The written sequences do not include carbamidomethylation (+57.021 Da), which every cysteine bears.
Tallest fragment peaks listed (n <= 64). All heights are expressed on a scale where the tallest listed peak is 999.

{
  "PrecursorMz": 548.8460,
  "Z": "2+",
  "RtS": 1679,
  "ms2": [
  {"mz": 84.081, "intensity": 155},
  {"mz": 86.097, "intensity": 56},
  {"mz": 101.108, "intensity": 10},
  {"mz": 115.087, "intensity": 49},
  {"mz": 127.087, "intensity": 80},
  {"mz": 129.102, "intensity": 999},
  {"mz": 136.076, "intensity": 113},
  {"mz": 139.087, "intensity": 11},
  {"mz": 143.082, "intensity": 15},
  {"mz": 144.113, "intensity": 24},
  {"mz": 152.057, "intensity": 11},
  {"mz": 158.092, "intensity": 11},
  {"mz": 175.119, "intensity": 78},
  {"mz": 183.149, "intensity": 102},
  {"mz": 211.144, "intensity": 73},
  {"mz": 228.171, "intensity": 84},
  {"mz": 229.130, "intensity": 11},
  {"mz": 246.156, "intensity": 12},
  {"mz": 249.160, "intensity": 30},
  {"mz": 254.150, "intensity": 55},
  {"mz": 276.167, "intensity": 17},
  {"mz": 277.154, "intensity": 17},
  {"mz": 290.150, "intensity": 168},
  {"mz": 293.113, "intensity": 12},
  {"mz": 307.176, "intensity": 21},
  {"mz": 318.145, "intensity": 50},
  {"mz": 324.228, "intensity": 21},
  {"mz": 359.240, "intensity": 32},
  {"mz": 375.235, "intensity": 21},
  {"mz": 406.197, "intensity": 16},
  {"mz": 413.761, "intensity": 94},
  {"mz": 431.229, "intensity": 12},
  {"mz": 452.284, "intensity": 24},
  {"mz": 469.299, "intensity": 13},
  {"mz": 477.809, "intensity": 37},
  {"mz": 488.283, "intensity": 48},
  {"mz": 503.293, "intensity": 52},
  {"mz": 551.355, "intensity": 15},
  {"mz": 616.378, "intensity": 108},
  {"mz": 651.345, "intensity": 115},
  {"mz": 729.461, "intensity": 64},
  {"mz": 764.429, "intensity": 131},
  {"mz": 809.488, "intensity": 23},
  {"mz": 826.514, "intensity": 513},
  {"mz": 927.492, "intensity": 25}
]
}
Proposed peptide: (+43.01)-VKPLLQVTR
ID confidence: 99%
Competing matches: none in contention
Precursor error: +0.9 ppm; Bonds covered: 8 of 8; Precursor neutral mass: 1095.677 Da; Order not shown by the fragments: none
Fragment assignments:
84.081	imm. K-NH3
86.097	imm. L/I
101.108	imm. K
115.087	a1
143.082	b1
158.092	y1-NH3
175.119	y1
254.150	b2-NH3
276.167	y2
324.228	PLL internal
375.235	y3
413.761	y7++
452.284	PLLQ internal
469.299	y8-NH3++
477.809	y8++
503.293	y4
551.355	PLLQV internal
616.378	y5
729.461	y6
809.488	y7-NH3
826.514	y7

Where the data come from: Organism of origin: Homo sapiens. Recorded for this sample: material: lung tissue; clinical group: adjacent non-tumor lung; method: label-free LC-MS/MS, Q Exactive, basic reversed-phase fractionation; fraction: bRPLC fraction 04. The protease here was trypsin. The peptide ions were fragmented by HCD.